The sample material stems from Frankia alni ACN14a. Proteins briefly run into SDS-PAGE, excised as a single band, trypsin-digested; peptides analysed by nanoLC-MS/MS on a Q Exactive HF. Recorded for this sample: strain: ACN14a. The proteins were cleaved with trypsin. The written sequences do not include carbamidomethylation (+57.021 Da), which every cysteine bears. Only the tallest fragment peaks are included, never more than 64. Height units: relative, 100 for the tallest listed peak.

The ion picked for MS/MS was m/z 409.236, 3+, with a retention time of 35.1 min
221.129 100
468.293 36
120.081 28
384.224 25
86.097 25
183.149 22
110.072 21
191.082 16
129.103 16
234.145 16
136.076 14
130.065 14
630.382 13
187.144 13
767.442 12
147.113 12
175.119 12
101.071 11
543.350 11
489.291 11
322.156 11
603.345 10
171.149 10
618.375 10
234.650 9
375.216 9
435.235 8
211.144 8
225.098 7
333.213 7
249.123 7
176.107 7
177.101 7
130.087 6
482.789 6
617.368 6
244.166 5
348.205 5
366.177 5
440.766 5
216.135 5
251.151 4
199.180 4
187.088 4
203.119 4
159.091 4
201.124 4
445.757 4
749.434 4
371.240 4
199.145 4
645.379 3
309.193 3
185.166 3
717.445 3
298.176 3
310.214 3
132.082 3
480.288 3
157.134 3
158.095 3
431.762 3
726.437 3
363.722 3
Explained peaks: 86.097 = imm. L/I | 110.072 = imm. H | 120.081 = imm. F | 129.103 = y1-H2O | 130.087 = y1-NH3 | 147.113 = y1 | 183.149 = internal PL-CO | 211.144 = internal PL | 216.135 = y2-H2O | 221.129 = a2 | 225.098 = internal HS | 234.145 = y2 | 249.123 = b2 | 251.151 = internal LH | 298.176 = internal SPI | 310.214 = internal PIV | 333.213 = y3 | 348.205 = internal PLH | 375.216 = y7-H2O++ | 384.224 = y7++ | 431.762 = y8-H2O++ | 435.235 = internal PLHS | 440.766 = y8++ | 480.288 = y9-H2O++ | 489.291 = y9++ | 543.350 = y5 | 630.382 = y6 | 749.434 = y7-H2O | 767.442 = y7
Top hit: TFPLHSPIVSK, very high
Molecular formula: C58H92N14O15; Intensity explained: 60%; Bond coverage: 8 of 10; Protein: Large ribosomal subunit protein bL19 (rplS, Q0RDP5); Organism: Frankia alni; Observed mass: 1224.686 Da